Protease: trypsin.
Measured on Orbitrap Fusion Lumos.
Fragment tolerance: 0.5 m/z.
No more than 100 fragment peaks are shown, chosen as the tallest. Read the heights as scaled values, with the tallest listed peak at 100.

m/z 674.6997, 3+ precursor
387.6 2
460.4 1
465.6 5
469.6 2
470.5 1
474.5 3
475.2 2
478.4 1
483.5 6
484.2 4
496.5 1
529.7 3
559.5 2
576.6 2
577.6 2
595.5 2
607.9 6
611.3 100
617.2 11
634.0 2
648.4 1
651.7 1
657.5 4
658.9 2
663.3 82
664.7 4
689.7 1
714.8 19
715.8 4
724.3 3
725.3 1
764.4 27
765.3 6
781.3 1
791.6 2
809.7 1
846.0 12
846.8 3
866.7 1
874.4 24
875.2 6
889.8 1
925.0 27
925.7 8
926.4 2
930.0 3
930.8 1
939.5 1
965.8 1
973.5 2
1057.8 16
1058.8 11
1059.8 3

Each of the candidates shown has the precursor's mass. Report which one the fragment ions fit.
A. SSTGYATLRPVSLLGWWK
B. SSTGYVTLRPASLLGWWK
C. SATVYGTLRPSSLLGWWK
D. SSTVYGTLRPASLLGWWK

Best fit: B

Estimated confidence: 0.99
Ions assigned: 483.5 = b9++, 611.3 = b12++, 714.8 = y12++ or b14-H2O++, 764.4 = y13++, 874.4 = y15++, 1057.8 = y9, 1058.8 = y9 isotope